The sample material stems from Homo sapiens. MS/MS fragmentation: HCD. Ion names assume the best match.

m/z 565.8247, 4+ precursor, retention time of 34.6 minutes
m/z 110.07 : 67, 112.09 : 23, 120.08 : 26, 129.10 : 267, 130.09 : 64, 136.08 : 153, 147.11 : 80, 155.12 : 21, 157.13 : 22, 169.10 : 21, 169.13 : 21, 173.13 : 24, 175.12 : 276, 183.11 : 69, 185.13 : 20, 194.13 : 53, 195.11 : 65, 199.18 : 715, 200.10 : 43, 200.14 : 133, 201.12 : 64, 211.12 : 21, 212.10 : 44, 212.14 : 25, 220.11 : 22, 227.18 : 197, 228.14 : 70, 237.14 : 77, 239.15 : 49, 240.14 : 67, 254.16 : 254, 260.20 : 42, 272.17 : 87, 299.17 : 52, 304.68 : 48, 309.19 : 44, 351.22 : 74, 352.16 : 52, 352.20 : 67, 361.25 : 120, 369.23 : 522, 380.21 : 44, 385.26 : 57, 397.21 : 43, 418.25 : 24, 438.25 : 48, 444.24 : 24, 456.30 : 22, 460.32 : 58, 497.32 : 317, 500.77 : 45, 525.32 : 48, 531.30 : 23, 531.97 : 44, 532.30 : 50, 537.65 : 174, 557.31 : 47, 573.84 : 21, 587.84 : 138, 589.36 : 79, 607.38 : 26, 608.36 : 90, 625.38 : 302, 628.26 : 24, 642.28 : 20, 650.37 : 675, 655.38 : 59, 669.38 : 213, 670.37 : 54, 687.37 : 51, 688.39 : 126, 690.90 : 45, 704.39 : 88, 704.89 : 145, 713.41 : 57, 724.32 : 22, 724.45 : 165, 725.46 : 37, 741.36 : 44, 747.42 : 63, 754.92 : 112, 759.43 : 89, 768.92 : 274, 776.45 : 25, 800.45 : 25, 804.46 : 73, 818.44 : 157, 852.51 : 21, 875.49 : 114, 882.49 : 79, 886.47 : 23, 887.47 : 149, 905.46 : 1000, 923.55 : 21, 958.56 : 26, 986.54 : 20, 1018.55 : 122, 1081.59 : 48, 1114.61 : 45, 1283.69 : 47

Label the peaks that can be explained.
y1	175.12
y2	272.17
y3	369.23
y4	497.32
y5	625.38
y6	724.45
y7	852.51
y8	923.55
y14+++	537.65
b2	254.16
b3	351.22
b6	650.37
b10++	531.30
b11++	587.84
b12++	669.38
b13++	704.89
b14++	768.92
b16++	882.49
y3-NH3	352.20
y5-NH3	608.36
y5-NH3++	304.68
y7-NH3++	418.25
b2-NH3	237.14
b18-NH3++	986.54
int. AL-CO	157.13
int. PA	169.10
int. SL-CO	173.13
int. SL-H2O	183.11
int. AL	185.13
int. PP	195.11
int. AQ	200.10
int. QV-CO	200.14
int. SL	201.12
int. QV	228.14
int. AQV	299.17
int. PALD	397.21
immonium R-NH3	112.09
immonium Y	136.08

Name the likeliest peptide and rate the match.
- PRPALDARPSLYAQVQKPPR - almost certain

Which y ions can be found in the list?
y1, y2, y3, y4, y5, y6, y7, y8 and y14.

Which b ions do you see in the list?
b2, b3, b6, b10, b11, b12, b13, b14 and b16.